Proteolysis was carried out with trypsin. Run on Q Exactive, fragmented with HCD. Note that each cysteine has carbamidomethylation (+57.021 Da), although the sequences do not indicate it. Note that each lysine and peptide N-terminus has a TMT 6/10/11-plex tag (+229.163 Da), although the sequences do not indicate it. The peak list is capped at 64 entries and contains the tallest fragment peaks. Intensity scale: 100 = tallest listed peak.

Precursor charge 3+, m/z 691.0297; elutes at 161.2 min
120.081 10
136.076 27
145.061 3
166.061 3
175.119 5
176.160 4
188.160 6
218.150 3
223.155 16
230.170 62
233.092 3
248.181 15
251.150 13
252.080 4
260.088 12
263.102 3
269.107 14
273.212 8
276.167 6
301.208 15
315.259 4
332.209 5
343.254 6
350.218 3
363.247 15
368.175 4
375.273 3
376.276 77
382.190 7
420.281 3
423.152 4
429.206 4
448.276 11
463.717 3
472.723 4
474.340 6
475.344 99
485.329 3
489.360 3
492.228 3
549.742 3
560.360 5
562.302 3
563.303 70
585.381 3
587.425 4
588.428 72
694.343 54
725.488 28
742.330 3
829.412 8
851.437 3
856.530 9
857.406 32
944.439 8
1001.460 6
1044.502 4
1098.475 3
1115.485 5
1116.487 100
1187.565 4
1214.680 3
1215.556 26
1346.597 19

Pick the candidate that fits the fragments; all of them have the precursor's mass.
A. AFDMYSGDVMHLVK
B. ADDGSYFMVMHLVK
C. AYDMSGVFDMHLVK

The answer is A. The b and y ions that match come to 18 for A, 11 for B and 10 for C.

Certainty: secure
Peaks accounted for: imm(F) (120.081); imm(Y) (136.076); internal SG (145.061); internal HL-CO (223.155); intact tag (230.170); internal HL (251.150); internal SGD (260.088); internal FD (263.102); internal MH (269.107); a1 (273.212); b1 (301.208); internal HLV (350.218); y4++ (363.247); internal VMH (368.175); y1 (376.276); internal MHL (382.190); a2 (420.281); internal YSGD (423.152); b2 (448.276); y2 (475.344); b3 (563.303); y3 (588.428); b4 (694.343); y4 (725.488); b11++ (742.330); a5 (829.412); y5 (856.530); b5 (857.406); b6 (944.439); b7 (1001.460); b8-H2O (1098.475); b8 (1116.487); a9 (1187.565); y9 (1214.680); b9 (1215.556); b10 (1346.597)